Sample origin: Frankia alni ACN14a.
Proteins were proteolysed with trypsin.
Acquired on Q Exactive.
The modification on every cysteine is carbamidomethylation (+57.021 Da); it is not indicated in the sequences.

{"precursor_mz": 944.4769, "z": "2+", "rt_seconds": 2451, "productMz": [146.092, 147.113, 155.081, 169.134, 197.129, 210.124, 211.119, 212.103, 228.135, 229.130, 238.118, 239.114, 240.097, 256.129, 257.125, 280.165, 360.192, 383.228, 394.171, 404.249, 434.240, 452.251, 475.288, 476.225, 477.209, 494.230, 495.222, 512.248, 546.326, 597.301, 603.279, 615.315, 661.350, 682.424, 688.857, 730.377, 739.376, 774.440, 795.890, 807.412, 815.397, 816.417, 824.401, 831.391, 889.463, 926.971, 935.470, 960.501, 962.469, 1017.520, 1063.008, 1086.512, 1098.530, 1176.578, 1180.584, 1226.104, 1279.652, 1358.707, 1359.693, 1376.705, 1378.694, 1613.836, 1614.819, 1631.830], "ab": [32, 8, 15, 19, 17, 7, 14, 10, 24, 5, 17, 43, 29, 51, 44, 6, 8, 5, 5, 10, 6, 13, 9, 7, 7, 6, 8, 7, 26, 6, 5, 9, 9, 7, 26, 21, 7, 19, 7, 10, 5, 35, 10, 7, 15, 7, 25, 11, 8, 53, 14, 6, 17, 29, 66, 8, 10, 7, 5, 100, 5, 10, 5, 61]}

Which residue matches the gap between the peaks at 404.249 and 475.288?
The gap equals 71.039 and corresponds to alanine (A), which has a residue mass of 71.037.

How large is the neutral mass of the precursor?
Multiplying (m/z − 1.00728) by 2 gives a neutral mass of 1886.939 Da.

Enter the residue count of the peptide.
The peptide has 19 residues.

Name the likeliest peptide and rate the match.
QQPGTPVYGADLDAAGTVK
Match probability: 0.99

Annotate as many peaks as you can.
- 147.113: y1
- 404.249: y4
- 475.288: y5
- 546.326: y6
- 661.350: y7
- 774.440: y8
- 889.463: y9
- 960.501: y10
- 1017.520: y11
- 1180.584: y12
- 1279.652: y13
- 1376.705: y14
- 688.857: y14^2
- 739.376: y15^2
- 1631.830: y17
- 816.417: y17^2
- 257.125: b2
- 512.248: b5
- 1358.707: y14-H2O
- 730.377: y15-H2O^2
- 807.412: y17-H2O^2
- 239.114: b2-H2O
- 240.097: b2-NH3
- 394.171: b4-NH3
- 495.222: b5-NH3
- 229.130: a2
- 935.470: precursor-H2O^2
- 155.081: PG internal
- 169.134: PV-CO internal
- 197.129: PV internal
- 238.118: PGT-H2O internal
- 256.129: PGT internal
- 360.192: PVY internal
- 452.251: PGTPV internal
- 603.279: PVYGAD internal
- 615.315: PGTPVY internal

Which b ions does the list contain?
b2 and b5.

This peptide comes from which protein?
Pyrroline-5-carboxylate reductase catalytic N-terminal domain-containing protein (FRAAL3018, Q0RLE2), residues 197 to 215.